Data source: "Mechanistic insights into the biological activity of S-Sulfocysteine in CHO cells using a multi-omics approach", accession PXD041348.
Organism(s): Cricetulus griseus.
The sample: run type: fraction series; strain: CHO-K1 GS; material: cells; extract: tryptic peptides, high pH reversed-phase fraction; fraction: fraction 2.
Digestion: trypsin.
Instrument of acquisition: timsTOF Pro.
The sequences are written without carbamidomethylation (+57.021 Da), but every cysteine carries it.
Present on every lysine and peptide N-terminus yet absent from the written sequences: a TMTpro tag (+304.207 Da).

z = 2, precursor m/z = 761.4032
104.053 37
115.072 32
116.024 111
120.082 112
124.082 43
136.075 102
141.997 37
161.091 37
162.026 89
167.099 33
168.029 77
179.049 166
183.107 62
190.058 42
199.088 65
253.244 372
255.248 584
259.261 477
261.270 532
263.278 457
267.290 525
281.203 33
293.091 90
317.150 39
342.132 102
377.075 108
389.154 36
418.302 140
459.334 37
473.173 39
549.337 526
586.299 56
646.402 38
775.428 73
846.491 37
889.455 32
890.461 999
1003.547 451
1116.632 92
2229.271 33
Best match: IMPEDIIINC (confidence 0.99)
PTMs: only the fixed ones; Molecular formula: C60[13C]7H113N13[15N]2O20S2; Calculated monoisotopic mass: 1520.7903 Da; Share of listed intensity explained: 40%; Bond coverage: 9 of 9; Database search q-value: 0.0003; Specificity: one end was not made by the enzyme; Order not fixed by the main ion series: none
Identified fragments: imm M (104.053); y1 (179.049); y2 (293.091); int. PED (342.132); y3-NH3 (389.154); b1 (418.302); int. MPED (473.173); b2 (549.337); b3 (646.402); b4 (775.428); b5 (890.461); b6 (1003.547); b7 (1116.632)